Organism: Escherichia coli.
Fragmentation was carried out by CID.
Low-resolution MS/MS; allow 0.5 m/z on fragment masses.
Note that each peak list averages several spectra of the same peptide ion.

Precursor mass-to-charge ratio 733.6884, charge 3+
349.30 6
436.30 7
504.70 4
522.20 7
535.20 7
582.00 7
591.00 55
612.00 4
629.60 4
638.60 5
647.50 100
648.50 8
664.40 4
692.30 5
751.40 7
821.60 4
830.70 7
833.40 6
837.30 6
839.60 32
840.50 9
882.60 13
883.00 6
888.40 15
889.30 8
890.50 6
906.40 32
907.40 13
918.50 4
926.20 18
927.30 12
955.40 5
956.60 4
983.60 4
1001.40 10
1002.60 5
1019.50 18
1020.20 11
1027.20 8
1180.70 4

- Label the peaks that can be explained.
  349.30 = y3, 436.30 = y4, 535.20 = y5, 664.40 = y6, 751.40 = y7, 955.40 = y9, 1180.70 = y11, 591.00 = y11++, 647.50 = y12++, 839.60 = y15++, 522.20 = b4, 906.40 = b7, 1019.50 = b8, 882.60 = b15++, 926.20 = b16++, 888.40 = b7-H2O, 1001.40 = b8-H2O, 692.30 = a6, 889.30 = b7-H2O M+1, 907.40 = b7 M+1, 956.60 = y9 M+1, 1002.60 = b8-H2O M+1

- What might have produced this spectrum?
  {"FSWTPTWLPQGFSEVSSSR": "near certain"}

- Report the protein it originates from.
  Sigma-E factor regulatory protein RseB (rseB, P0AFX9), residues 220 to 238.

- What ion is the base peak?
  Identity of m/z 647.50: y12++ - the last 12 residues (LPQGFSEVSSSR), charge 2+.

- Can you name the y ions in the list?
  y3, y4, y5, y6, y7, y9, y11, y12 and y15.